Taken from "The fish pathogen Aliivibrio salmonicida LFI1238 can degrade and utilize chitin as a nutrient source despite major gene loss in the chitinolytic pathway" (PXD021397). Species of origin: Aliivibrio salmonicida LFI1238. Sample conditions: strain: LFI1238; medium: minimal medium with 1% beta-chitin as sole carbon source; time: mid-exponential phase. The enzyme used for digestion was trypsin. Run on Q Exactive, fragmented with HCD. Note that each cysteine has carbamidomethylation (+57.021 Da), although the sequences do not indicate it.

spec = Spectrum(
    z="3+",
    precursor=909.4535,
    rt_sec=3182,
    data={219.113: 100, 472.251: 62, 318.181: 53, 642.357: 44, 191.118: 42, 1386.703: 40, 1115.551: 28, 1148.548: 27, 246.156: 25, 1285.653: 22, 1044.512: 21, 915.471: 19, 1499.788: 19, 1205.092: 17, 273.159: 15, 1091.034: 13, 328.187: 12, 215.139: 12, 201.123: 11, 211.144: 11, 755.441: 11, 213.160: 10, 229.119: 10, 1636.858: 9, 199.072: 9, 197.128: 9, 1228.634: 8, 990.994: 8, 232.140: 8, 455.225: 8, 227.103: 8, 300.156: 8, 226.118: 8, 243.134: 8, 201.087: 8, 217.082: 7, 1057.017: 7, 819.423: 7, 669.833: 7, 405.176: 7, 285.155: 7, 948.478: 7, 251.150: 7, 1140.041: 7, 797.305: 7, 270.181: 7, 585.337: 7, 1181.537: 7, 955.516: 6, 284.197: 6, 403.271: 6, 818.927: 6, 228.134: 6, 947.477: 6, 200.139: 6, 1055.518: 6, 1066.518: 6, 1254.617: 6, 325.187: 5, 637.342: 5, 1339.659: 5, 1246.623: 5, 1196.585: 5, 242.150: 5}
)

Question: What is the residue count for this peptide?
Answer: 26 residues.

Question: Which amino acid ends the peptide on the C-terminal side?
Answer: Arginine, i.e. R.

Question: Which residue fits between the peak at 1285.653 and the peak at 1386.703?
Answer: Spacing 101.050 -> threonine (T), residue mass 101.048.

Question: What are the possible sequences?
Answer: {"FAVIDAESGAEHLTGLAECLGLPEAR": "confident, 99%"}

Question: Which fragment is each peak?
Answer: a2 at 191.118, internal LT-H2O at 197.128, internal ES-H2O at 199.072, internal AE at 201.087, internal ID-CO at 201.123, internal LP at 211.144, internal VI at 213.160, internal LT at 215.139, internal ES at 217.082, b2 at 219.113, internal PE at 227.103, internal ID at 229.119, internal GLA at 242.150, y2 at 246.156, internal HL at 251.150, internal AVI at 284.197, internal IDA at 300.156, b3 at 318.181, internal VID at 328.187, y4-NH3 at 455.225, y4 at 472.251, y5 at 585.337, y6 at 642.357, y7 at 755.441, y15^2+ at 818.927, y15^2+ M+1 at 819.423, y8 at 915.471, y18^2+ at 947.477, y19^2+ at 990.994, y9 at 1044.512, y20^2+ at 1055.518, y21^2+ at 1091.034, y10 at 1115.551, y22-NH3^2+ at 1140.041, y22^2+ at 1148.548, y23-NH3^2+ at 1196.585, y23^2+ at 1205.092, y11 at 1228.634, y24^2+ at 1254.617, y12 at 1285.653, y13 at 1386.703, y14 at 1499.788, y15 at 1636.858

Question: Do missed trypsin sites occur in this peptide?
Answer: None were missed.

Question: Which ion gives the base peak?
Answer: Ion b2 is the peak at m/z 219.113: the first 2 residues (FA), charge 1+.